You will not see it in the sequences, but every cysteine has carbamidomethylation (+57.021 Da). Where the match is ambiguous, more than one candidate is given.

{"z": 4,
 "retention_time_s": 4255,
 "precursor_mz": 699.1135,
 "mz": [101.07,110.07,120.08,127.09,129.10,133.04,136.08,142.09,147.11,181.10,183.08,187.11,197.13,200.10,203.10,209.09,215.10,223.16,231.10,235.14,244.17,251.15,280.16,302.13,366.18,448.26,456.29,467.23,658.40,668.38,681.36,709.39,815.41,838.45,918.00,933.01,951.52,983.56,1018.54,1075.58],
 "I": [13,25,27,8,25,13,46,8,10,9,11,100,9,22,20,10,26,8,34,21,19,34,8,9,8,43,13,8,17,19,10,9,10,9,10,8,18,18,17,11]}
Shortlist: {"DVTEAQIGDTLCLHKQPVEPLPGFK with an M+1 precursor": 0.90}
Formula: C124H198N32O39S
Backbone bonds with an ion: 6 of 24
Source protein: Translation factor GUF1, mitochondrial (GUF1, Q8N442)
Location: 327-351
Organism: Homo sapiens
Explained peaks: 101.07: Imm-Q, 110.07: Imm-H, 120.08: Imm-F, 129.10: y1-H2O+, 133.04: Imm-C(cam), 147.11: y1+, 187.11: a2+, 215.10: b2+, 302.13: int. TEA, 448.26: y4+, 658.40: y6+, 983.56: y9+, 1018.54: y18++

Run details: Sample species: Homo sapiens. Sample conditions: material: colon tissue; method: LC-MS/MS, Q Exactive HF. enzyme=trypsin. Fragmentation technique: HCD.